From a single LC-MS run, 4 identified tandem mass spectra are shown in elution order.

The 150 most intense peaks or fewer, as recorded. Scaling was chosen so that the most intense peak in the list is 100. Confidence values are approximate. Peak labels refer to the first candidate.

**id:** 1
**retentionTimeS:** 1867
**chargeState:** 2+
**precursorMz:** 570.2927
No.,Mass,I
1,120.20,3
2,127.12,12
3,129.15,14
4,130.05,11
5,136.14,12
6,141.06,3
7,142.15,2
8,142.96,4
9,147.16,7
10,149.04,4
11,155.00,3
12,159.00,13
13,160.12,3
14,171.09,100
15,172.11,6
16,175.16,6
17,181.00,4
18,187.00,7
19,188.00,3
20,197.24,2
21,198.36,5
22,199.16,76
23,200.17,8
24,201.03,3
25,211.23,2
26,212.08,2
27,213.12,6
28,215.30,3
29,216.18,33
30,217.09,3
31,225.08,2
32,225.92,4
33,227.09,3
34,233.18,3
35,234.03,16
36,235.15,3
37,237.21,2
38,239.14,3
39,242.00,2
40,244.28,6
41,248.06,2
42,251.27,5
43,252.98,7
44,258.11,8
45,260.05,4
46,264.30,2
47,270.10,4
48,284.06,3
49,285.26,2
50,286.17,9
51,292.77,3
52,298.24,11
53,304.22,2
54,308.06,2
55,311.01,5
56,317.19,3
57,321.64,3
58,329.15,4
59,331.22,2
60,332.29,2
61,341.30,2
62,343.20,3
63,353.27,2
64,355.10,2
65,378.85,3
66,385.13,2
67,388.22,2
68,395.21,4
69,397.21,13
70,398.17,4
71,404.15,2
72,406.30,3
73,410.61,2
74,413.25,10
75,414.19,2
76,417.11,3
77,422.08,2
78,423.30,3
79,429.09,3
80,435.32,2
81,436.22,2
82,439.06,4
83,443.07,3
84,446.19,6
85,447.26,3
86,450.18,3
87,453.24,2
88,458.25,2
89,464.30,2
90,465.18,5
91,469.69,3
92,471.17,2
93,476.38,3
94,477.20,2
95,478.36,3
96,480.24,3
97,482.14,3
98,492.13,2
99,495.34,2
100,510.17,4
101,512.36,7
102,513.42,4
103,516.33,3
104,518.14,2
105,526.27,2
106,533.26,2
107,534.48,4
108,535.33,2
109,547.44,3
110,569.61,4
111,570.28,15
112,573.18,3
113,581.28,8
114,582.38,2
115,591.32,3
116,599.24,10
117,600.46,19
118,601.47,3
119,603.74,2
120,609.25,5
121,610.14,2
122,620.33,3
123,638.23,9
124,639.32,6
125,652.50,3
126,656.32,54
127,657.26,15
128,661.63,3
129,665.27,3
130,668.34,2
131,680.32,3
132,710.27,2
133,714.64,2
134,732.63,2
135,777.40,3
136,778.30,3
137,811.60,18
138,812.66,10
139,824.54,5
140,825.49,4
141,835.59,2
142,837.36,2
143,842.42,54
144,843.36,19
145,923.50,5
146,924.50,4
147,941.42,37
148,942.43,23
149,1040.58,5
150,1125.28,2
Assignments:
mz,ion
147.16,y1
234.03,y2
397.21,y3
599.24,y5
656.32,y6
842.42,y7
941.42,y8
1040.58,y9
199.16,b2
298.24,b3
129.15,y1-H2O
216.18,y2-H2O
581.28,y5-H2O
638.23,y6-H2O
171.09,a2
136.14,imm(Y)
159.00,imm(W)
398.17,y3 13C
582.38,y5-H2O 13C
657.26,y6 13C
843.36,y7 13C
942.43,y8 13C
Peptide: VVVWGSDYSK (near certain)
Modified residues: none
Monoisotopic mass: 1138.5659 Da
Precursor error: +4.4 ppm
Order not shown by the fragments: S6-D7

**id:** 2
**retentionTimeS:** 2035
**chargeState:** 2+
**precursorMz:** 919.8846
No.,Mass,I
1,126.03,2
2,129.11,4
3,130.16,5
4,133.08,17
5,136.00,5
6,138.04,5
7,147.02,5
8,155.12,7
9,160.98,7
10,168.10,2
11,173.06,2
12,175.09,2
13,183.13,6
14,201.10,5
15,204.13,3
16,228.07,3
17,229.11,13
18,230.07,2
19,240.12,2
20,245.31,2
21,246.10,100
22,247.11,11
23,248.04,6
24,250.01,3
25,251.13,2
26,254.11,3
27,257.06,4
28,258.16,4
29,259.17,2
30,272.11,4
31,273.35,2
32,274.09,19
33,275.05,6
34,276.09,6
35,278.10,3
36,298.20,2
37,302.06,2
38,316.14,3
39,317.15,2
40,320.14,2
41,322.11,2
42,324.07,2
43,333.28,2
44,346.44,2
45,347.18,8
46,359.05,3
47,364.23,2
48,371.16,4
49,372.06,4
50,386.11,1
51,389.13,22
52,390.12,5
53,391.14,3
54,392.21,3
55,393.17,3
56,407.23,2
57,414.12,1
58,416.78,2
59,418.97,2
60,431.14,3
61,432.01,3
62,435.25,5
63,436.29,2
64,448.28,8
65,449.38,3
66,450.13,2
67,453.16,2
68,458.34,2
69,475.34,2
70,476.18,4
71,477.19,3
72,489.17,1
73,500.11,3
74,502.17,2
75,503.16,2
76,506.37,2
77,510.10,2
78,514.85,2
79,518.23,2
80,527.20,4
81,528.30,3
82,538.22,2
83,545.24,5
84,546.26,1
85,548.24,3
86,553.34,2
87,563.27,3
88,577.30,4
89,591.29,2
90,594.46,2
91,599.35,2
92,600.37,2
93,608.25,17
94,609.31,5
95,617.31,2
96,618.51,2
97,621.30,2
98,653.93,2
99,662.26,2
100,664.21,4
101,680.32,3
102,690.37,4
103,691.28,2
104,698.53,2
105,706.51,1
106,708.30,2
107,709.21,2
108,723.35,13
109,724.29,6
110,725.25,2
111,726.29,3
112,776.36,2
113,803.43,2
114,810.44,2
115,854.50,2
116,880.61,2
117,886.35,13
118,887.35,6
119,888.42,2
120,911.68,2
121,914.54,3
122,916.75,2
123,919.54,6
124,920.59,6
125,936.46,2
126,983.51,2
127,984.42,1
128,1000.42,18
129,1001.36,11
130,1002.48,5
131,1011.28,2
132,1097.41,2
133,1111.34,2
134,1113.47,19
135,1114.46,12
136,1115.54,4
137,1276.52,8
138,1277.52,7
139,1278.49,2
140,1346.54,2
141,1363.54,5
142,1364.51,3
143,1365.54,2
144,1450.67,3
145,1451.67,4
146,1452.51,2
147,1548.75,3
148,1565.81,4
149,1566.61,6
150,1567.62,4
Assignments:
mz,ion
147.02,y1
347.18,y3
448.28,y4
608.25,y5
723.35,y6
886.35,y7
1000.42,y8
1113.47,y9
1276.52,y10
1450.67,y12
274.09,b2
389.13,b3
476.18,b4
563.27,b5
726.29,b6
129.11,y1-H2O
130.16,y1-NH3
258.16,y2-H2O
591.29,y5-NH3
371.16,b3-H2O
545.24,b5-H2O
708.30,b6-H2O
133.08,a1
246.10,a2
136.00,imm(Y)
390.12,b3 13C
449.38,y4 13C
546.26,b5-H2O 13C
609.31,y5 13C
724.29,y6 13C
887.35,y7 13C
1001.36,y8 13C
1114.46,y9 13C
1277.52,y10 13C
Peptide: C(+57.02)IDSSYLNYDC(+57.02)TAEK (near certain)
Modified residues: carbamidomethylation on C1 and carbamidomethylation on C11
Monoisotopic mass: 1837.7499 Da
Precursor error: +2.6 ppm
Source protein: Disintegrin and metalloproteinase domain-containing protein 2 (ADAM2, A0A8D1KBK0)
Order not shown by the fragments: C1-I2, A13-E14

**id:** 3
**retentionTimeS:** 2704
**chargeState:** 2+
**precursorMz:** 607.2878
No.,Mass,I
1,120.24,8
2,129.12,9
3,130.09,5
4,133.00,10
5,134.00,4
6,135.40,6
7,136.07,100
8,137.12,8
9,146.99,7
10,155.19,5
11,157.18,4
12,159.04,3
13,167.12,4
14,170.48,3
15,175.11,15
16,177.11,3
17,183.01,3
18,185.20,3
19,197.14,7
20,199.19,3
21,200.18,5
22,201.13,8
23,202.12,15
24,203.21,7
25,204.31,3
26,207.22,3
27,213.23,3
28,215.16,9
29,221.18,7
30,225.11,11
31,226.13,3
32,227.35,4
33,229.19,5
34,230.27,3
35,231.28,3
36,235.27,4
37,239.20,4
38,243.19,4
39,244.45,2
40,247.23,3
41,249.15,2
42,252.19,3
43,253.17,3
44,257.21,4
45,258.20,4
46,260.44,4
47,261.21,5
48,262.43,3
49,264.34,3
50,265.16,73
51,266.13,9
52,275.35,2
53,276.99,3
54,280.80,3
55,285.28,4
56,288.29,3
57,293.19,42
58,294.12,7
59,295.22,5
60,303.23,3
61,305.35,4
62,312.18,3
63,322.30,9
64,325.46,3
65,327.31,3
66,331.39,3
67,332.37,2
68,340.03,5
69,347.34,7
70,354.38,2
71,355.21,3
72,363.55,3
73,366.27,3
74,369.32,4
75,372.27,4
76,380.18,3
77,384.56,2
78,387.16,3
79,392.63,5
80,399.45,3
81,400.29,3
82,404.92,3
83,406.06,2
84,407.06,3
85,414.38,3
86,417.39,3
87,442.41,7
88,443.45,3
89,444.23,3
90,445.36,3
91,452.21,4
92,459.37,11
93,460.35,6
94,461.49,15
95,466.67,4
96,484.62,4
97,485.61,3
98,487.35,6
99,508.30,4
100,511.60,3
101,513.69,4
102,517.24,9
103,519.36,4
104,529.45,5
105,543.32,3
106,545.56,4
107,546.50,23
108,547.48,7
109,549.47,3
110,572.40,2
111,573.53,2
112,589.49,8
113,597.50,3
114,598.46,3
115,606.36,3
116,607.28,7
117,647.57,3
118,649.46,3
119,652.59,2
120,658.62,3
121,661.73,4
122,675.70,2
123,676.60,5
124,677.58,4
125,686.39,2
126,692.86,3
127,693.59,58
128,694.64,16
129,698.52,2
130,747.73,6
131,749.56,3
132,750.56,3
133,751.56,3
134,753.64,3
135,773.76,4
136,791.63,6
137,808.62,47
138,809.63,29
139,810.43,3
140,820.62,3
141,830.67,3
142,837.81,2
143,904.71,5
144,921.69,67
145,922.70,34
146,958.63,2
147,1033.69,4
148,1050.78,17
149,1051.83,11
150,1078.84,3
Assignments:
mz,ion
175.11,y1
322.30,y2
459.37,y3
546.50,y4
693.59,y5
808.62,y6
921.69,y7
461.49,y7^2+
1050.78,y8
293.19,b2
517.24,y8-H2O^2+
275.35,b2-H2O
265.16,a2
120.24,imm(F)
547.48,y4 13C
694.64,y5 13C
809.63,y6 13C
922.70,y7 13C
1051.83,y8 13C
Peptide: YELDFSHFR (near certain)
Modified residues: none
Monoisotopic mass: 1212.5564 Da
Precursor error: +3.8 ppm
Order not shown by the fragments: none

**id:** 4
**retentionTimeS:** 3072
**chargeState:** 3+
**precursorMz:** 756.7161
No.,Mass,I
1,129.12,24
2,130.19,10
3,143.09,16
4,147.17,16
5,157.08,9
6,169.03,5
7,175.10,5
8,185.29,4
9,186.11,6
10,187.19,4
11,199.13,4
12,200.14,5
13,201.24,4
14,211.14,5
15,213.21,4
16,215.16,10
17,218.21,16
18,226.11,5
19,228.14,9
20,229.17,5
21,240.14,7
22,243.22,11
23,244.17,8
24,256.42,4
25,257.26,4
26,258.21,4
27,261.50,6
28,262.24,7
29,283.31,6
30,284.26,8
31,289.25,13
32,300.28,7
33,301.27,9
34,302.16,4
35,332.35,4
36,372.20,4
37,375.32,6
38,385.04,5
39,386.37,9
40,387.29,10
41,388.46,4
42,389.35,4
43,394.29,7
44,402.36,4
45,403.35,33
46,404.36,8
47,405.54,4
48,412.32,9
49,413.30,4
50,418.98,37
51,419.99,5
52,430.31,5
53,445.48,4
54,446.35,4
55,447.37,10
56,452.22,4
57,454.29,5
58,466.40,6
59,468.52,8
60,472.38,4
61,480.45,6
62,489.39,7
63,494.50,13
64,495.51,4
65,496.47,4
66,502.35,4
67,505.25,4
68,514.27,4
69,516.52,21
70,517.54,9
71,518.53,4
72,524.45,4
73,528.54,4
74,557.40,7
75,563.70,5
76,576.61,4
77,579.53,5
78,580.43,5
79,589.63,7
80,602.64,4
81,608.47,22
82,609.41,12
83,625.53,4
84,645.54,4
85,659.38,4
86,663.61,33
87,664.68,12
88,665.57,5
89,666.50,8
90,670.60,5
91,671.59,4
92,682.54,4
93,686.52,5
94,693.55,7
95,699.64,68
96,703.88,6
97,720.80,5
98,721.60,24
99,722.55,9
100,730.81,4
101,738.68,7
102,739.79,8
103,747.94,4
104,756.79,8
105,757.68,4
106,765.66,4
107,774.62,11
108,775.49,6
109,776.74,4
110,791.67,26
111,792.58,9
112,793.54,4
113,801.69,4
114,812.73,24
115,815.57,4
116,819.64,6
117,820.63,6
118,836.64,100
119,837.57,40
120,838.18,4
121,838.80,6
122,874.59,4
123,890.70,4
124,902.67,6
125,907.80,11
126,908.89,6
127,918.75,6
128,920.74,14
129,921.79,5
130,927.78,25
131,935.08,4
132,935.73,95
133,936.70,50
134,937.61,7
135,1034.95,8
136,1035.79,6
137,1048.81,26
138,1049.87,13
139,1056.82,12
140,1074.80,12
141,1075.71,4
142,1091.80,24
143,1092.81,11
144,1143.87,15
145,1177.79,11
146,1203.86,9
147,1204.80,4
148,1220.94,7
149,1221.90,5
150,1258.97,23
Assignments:
mz,ion
602.64,y5
1091.80,y9
663.61,b6
791.67,b7
1177.79,b10
1074.80,y9-NH3
774.62,b7-NH3
664.68,b6 13C
775.49,b7-NH3 13C
792.58,b7 13C
1075.71,y9-NH3 13C
1092.81,y9 13C
Peptide: QVGFC(+57.02)AQWSLDNLFLKEGR (very likely)
Modified residues: carbamidomethylation on C5
Monoisotopic mass: 2267.1157 Da
Precursor error: +4.7 ppm
Order not shown by the fragments: Q1-A6, W8-L10, D11-F14, L15-R19

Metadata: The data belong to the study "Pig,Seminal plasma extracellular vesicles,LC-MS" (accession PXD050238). The sample was sourced from Sus scrofa domesticus. Recorded for this sample: strain: Yorkshire; material: seminal plasma extracellular vesicles; extract: ultracentrifugation-isolated vesicles, urea lysis, FASP trypsin digest. Protein cleavage by trypsin. Mass spectrometer Orbitrap Fusion, fragmentation HCD. Fragment masses are of low resolution, good to about 0.5 m/z.